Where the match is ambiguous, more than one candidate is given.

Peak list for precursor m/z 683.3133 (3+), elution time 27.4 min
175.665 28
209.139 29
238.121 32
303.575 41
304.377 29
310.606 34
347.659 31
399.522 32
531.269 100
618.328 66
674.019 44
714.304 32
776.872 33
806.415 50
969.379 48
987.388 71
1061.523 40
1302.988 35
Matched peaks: 531.269 [y10++] | 987.388 [b10] | 618.328 [y5] | 806.415 [y7] | 969.379 [b10-H2O] | 1061.523 [y10] | 714.304 [b7] | 209.139 [a2]
Likeliest peptide: HVSTSSDEGSPSASTPM[+15.9949]INK
Certainty: toss-up, 60%
Close rivals: none
Observed mass: 2046.918 Da

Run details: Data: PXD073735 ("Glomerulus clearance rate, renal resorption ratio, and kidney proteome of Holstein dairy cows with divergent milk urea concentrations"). The biological material was derived from Bos taurus. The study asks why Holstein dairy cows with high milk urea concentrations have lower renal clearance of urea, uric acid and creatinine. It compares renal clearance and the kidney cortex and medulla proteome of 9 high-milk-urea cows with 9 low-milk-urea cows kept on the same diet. The sample: strain: German Holstein; material: kidney cortex and medulla; medium: total mixed ration, 15% crude protein. Cleavage enzyme: trypsin. Mass spectrometer used: Q Exactive HF.